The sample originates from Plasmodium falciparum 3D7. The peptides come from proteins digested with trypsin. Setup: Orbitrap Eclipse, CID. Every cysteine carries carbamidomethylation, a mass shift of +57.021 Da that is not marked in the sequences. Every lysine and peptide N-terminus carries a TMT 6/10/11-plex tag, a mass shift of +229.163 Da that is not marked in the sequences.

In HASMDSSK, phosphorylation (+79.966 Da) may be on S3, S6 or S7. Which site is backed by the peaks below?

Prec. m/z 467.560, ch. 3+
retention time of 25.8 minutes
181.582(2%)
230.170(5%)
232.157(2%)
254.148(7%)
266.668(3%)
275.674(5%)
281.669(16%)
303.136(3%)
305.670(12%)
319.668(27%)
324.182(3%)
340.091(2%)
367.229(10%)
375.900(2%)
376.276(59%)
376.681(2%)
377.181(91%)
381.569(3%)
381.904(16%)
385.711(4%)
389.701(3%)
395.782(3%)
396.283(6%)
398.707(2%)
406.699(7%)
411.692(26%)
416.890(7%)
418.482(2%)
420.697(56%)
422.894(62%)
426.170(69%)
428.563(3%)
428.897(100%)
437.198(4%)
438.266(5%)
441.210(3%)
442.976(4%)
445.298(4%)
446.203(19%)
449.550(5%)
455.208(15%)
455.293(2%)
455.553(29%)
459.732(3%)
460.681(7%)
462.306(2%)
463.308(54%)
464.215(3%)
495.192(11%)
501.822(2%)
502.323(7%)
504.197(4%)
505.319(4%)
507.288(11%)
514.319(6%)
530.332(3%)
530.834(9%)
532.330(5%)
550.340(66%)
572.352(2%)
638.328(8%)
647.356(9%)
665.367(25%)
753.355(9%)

b5++ at 426.170, y3 at 550.340 and y4 at 665.367 can be explained by S3 but not by S6. The signal assigned to b5++ at 426.170, y2 at 463.308 and y3 at 550.340 is compatible with S3 and not with S7. The site is S3, that is, HAS(+79.97)MDSSK.

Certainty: high, 99%
Peak labels: intact tag at 230.170, y2++ at 232.157, b3-H3PO4++ at 254.148, y3-H2O++ at 266.668, y3++ at 275.674, b3++ at 303.136, b4-H3PO4++ at 319.668, y4-H2O++ at 324.182, b1 at 367.229, y1 at 376.276, b5-H3PO4++ at 377.181, y5-H2O++ at 389.701, y5++ at 398.707, b6-H3PO4++ at 420.697, b5++ at 426.170, b2 at 438.266, y2-H2O at 445.298, b6-H2O++ at 460.681, y2 at 463.308, b7-H3PO4++ at 464.215, b7-H2O++ at 504.197, b3-H3PO4 at 507.288, y3-H2O at 532.330, y3 at 550.340, b4-H3PO4 at 638.328, y4-H2O at 647.356, y4 at 665.367, b5-H3PO4 at 753.355